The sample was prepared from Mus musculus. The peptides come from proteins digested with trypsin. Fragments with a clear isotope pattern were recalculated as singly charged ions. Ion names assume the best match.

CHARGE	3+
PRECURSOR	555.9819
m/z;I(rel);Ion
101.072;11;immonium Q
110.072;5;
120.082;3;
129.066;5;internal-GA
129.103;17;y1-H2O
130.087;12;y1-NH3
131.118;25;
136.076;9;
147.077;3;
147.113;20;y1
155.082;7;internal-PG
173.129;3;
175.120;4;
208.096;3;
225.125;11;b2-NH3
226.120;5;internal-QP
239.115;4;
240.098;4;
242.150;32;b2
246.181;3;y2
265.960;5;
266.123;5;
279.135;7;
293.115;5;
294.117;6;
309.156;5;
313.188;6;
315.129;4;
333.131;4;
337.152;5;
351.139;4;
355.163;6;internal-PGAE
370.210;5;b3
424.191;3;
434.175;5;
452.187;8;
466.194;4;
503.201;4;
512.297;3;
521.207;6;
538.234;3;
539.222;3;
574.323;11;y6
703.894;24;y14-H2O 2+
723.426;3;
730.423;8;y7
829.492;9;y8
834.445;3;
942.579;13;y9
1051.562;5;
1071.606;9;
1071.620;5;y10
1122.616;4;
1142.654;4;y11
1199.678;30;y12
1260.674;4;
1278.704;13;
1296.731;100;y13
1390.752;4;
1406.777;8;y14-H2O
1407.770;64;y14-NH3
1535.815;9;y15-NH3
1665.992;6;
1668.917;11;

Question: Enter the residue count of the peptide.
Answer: A total of 16 residues.

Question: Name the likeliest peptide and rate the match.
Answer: LQQPGAELVRPGSSVK - very high

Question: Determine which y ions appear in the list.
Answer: y1, y2, y6, y7, y8, y9, y10, y11, y12 and y13.

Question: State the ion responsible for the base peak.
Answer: The peak at m/z 1296.731 comes from y13, that is, the last 13 residues (PGAELVRPGSSVK), charge 1+.

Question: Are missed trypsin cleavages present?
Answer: The peptide contains none.

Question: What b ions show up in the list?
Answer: b2 and b3.